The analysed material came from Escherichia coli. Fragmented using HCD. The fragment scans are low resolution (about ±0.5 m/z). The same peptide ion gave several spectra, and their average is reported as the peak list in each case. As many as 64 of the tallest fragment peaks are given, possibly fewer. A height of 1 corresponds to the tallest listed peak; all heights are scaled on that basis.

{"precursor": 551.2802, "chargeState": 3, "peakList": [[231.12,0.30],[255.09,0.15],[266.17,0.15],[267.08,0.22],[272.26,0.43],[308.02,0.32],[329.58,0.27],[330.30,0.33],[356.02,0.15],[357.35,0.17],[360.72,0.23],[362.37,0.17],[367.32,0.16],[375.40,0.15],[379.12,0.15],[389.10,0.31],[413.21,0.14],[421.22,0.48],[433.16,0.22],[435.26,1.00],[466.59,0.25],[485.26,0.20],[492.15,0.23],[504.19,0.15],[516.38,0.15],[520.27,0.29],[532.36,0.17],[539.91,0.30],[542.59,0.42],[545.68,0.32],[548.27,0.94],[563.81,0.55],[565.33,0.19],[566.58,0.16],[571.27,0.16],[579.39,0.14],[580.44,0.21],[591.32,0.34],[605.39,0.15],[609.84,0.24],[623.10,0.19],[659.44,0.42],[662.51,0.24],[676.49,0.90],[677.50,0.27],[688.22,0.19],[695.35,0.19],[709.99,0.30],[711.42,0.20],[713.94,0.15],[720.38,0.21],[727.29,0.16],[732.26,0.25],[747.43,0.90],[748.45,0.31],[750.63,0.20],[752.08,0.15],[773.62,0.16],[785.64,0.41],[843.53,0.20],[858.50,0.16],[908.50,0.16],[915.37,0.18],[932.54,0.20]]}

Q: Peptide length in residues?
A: Residue count: 14.

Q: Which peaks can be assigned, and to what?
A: y2 +PR 272.26, y3 +Y 435.26, y4 +L 548.27, y5 +Q 676.49, y6 +A 747.43, y8 +GQ 932.54, b2 +FC[Carbamidomethyl] 308.02, b3 +L 421.22, b4 +V 520.27, b5 +A 591.32, b6 +E 720.38, b7 2+ +G 389.10, y7-NH3 858.50, precursor-H2O 3+ 545.68, y5 isotope 677.50, y6 isotope 748.45

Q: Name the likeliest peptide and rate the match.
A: FC[Carbamidomethyl]LVAEGQAQLYPR (almost certain, 99%)

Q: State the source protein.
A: 3'(2'),5'-bisphosphate nucleotidase CysQ (cysQ, P22255), residues 184 to 197.

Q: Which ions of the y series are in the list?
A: y2, y3, y4, y5, y6 and y8.

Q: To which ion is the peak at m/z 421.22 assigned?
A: The ion at m/z 421.22 is b3, corresponding to the first 3 residues (FCL), charge 1+.